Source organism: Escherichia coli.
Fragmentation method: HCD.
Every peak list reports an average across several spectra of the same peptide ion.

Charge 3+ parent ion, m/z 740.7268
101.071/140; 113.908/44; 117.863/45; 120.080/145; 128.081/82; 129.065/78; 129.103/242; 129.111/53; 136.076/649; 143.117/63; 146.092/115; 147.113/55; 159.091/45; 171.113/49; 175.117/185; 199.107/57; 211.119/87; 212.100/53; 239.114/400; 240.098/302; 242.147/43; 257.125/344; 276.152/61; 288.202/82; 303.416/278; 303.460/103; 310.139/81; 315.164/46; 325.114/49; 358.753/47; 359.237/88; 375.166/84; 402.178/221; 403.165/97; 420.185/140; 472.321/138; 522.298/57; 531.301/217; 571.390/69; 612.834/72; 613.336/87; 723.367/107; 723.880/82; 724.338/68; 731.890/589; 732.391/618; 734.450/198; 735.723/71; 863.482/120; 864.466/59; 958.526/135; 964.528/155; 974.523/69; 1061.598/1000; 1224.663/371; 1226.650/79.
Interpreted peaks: 175.12 (y1 +R), 288.20 (y2 +L), 359.24 (y3 +A), 472.32 (y4 +L), 571.39 (y5 +V), 734.45 (y6 +Y), 863.48 (y7 +E), 964.53 (y8 +T), 1061.60 (y9 +P), 531.30 (y9++), 1224.66 (y10 +Y), 612.83 (y10++), 522.30 (y9-H2O++), 731.89 (y12-H2O++), 732.39 (y12-NH3++), 723.37 (b7-NH3), 171.11 (internal PT-CO), 199.11 (internal PT), 257.13 (internal QQ), 420.19 (internal QQY), 101.07 (imm(Q)), 129.11 (imm(R)), 136.08 (imm(Y)), 613.34 (y10++ isotope)
Peptide call: LPENASKQQYPTEYVLALR
Probability: 0.99
Modified residues: none
Calculated mass: 2219.1586 Da
Backbone bonds with an ion: 10 of 18
Order taken from the database: L1-Q9